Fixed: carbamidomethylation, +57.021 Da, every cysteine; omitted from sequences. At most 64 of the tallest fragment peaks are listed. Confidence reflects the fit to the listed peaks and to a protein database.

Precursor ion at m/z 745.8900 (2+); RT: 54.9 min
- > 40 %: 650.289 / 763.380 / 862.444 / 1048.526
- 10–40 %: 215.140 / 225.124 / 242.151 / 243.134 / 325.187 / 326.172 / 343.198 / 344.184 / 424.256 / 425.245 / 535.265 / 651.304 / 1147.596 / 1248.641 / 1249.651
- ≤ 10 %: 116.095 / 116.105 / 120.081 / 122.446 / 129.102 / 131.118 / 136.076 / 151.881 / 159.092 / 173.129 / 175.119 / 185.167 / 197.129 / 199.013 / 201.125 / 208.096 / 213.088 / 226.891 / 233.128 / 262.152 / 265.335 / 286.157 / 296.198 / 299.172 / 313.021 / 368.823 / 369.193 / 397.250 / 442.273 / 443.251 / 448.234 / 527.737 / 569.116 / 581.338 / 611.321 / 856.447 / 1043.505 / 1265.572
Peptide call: IQTVWVLDSWSR isolated at M+1
Confidence: 70%
Lower-ranked matches: IQ[+0.9840]TVWVLDSWSR, 20%
A deamidated peptide is hard to tell from a heavier isotope of the unmodified one.
Protein match: CMRF35-like molecule 2 (CD300E, Q496F6) | Position in protein: 106-117 | Species: Homo sapiens | Precursor neutral mass: 1489.765 Da (M+1 peak)
What each peak is (top candidate):
  1048.526 y8
  763.380 y6
  862.444 y7
  650.289 y5
  535.265 y4
  326.172 b3-NH3
  242.151 b2
  1249.651 y10 isotope
  325.187 b3-H2O
  1248.641 y10
  425.245 b4-NH3
  1147.596 y9
  343.198 b3
  225.124 b2-NH3
  424.256 b4-H2O
  448.234 y3
  173.129 int TV-CO
  286.157 int VW
  262.152 y2
  159.092 immonium W
  175.119 y1
  611.321 b5-NH3
  201.125 int TV
  442.273 b4

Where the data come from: The analysed material came from Homo sapiens. Proteins were subjected to digestion with trypsin. The spectra were recorded with HCD fragmentation.